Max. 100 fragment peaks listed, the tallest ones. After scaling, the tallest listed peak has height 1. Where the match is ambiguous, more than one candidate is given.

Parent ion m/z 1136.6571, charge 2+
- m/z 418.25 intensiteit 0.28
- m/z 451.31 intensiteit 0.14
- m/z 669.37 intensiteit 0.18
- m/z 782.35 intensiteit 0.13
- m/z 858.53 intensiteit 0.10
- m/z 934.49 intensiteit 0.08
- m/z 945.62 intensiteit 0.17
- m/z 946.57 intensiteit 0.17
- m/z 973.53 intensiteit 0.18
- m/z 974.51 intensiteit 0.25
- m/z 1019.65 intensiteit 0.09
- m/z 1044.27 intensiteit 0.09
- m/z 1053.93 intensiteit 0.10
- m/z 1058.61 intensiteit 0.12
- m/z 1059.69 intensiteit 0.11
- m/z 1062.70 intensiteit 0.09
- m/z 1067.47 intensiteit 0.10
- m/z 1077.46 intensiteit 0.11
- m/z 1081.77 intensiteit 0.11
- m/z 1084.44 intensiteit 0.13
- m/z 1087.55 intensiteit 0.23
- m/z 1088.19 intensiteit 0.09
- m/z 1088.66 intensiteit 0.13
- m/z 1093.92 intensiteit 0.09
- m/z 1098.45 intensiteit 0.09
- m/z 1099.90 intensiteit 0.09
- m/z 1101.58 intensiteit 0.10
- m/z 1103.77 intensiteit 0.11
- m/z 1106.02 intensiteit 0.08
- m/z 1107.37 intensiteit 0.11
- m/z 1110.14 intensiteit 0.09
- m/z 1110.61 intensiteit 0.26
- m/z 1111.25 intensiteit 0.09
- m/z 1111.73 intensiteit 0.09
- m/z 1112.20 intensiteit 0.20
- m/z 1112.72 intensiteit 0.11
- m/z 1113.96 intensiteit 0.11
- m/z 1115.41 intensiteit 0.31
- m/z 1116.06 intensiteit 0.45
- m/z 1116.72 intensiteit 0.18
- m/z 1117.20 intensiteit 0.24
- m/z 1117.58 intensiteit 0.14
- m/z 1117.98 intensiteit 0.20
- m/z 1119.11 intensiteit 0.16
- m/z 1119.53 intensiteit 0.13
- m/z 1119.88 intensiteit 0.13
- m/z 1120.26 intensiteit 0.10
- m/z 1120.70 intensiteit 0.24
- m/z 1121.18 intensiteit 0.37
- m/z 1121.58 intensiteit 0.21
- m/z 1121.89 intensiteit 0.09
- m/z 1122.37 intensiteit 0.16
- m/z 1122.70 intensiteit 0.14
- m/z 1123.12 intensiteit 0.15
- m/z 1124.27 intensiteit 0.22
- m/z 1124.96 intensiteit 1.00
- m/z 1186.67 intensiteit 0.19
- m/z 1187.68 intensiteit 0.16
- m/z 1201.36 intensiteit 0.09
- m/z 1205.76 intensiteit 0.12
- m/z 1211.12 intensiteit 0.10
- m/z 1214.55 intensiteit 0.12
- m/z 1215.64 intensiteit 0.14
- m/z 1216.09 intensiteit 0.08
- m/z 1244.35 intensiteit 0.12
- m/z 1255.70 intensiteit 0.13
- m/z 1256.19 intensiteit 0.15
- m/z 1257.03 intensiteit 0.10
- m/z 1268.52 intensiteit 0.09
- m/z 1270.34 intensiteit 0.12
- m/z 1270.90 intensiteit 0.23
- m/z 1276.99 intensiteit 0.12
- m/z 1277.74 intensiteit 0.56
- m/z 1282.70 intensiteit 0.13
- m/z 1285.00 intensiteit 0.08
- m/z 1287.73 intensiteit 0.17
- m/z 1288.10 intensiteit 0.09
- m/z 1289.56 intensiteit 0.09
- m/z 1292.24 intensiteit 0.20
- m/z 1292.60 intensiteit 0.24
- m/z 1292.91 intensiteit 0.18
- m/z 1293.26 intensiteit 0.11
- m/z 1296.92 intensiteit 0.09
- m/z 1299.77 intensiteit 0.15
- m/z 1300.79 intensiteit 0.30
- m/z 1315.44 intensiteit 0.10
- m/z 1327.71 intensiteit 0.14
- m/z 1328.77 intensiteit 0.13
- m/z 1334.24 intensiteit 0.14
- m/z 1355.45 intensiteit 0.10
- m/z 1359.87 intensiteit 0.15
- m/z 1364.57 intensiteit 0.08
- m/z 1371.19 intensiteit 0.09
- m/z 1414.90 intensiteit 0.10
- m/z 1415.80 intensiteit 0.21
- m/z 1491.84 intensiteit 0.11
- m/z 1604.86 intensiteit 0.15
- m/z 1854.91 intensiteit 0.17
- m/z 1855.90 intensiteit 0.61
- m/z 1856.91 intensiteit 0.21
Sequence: (+304.21)-LPETIDLGALYLSMK(+304.21)
Estimated confidence: probable, 90%
Mods: a TMTpro tag on the N-terminus and a TMTpro tag on K15
Formula: C92[13C]14H176N18[15N]4O29S
Error: -2.2 ppm
Explained intensity: 16%
Protein match: Pleckstrin (PLEK, P08567)
Measured neutral mass: 2271.300 Da
Residues the ladder does not order: P2-I5, G8-A9, S13-M14
Interpreted peaks:
451.31  y1
669.37  y3
782.35  y4
945.62  y5
1058.61  y6
1186.67  y8
1299.77  y9
1414.90  y10
1854.91  y14
418.25  b1
858.53  b5
973.53  b6
1214.55  b9
1327.71  b10
1282.70  y9-NH3
1187.68  y8 iso1
1328.77  b10 iso1

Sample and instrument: The material is from Homo sapiens. Experimental condition: strain: Ramos; material: cells; extract: streptavidin enrichment of probe-labelled proteins (protein-directed ABPP); method: TMT multiplex, MS3, Orbitrap; multiplexed conditions: DMSO or competitors FWG-1A, FWG-1B, FWG-2A, FWG-2B (50 µM, 3 h) followed by alkyne probes FWG-3A, FWG-3B, FWG-4A, FWG-4B (10 µM, 1 h); fraction: 10. The proteins were cleaved with trypsin. Fragment ions were generated by CID. Fragment tolerance: 0.5 m/z.